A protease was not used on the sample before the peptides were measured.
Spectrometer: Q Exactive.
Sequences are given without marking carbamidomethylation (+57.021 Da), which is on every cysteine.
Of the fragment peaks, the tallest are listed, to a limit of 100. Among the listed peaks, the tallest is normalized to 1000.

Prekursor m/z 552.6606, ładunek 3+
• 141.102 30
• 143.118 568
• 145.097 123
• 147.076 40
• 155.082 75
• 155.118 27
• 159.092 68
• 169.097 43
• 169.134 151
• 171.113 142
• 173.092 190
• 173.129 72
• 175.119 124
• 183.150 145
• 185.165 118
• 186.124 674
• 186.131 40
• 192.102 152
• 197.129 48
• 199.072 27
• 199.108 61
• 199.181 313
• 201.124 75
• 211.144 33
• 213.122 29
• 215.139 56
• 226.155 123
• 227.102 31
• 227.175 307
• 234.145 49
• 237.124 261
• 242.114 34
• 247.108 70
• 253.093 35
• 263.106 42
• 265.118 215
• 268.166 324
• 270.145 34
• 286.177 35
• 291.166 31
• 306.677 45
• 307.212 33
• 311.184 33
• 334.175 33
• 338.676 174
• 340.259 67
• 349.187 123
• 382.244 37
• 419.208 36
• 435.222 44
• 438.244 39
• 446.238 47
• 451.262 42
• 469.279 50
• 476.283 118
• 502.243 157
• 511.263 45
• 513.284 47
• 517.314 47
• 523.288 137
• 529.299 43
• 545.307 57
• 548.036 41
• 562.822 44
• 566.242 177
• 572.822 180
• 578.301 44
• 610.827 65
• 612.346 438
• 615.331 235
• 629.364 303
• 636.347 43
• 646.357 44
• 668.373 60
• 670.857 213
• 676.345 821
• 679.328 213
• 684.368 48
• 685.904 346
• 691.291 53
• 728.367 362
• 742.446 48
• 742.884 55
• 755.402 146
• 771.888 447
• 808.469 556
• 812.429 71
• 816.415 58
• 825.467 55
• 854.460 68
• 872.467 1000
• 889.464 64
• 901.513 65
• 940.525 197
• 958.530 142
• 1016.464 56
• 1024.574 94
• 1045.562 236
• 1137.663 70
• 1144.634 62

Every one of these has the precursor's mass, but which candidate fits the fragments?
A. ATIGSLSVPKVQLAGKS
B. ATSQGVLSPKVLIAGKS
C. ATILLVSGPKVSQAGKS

Option C: ATILLVSGPKVSQAGKS.

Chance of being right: 0.99
Peak labels:
- 145.097: a2
- 155.082: b2-H2O
- 173.092: b2
- 234.145: y2
- 237.124: y5-NH3^2+
- 242.114: SGP internal
- 268.166: b3-H2O
- 286.177: b3
- 291.166: y3
- 340.259: ILL internal
- 382.244: GPKV internal
- 451.262: y9^2+
- 523.288: y11^2+
- 572.822: y12^2+
- 629.364: y13^2+
- 685.904: y14^2+
- 742.446: y15^2+
- 901.513: y9
- 940.525: y10-H2O
- 958.530: y10
- 1045.562: y11
- 1144.634: y12